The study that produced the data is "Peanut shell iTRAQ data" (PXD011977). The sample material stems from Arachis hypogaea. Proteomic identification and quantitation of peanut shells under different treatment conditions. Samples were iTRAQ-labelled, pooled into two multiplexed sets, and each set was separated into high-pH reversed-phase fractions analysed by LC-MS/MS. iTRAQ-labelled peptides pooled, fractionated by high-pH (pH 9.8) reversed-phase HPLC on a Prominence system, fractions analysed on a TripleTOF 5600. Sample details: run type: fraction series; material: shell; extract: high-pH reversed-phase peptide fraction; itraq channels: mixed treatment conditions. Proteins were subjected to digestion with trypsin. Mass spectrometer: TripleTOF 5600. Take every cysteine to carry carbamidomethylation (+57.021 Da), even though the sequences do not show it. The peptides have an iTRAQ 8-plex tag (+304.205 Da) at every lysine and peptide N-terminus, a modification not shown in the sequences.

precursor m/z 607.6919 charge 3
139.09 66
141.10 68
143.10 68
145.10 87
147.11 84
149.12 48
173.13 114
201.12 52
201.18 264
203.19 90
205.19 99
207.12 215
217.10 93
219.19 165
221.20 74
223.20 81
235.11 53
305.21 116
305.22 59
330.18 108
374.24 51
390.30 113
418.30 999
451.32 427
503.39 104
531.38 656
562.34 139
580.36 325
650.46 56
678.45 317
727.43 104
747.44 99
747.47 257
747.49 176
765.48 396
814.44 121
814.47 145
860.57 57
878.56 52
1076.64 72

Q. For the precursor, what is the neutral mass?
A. A neutral mass of 1820.054 Da follows from (m/z − 1.00728) × 3.

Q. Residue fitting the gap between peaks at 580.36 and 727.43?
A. Taking the difference yields 147.07, in agreement with phenylalanine (F), residue mass 147.07.

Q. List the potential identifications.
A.
1) LLFSLESFEK: 99%

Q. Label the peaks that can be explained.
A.
451.32: y1
580.36: y2
727.43: y3
814.47: y4
418.30: b1
531.38: b2
678.45: b3
765.48: b4
878.56: b5
562.34: y2-H2O
747.47: b4-H2O
860.57: b5-H2O
1076.64: b7-H2O
390.30: a1
503.39: a2
650.46: a3
201.12: int. SL
217.10: int. FS-H2O
235.11: int. FS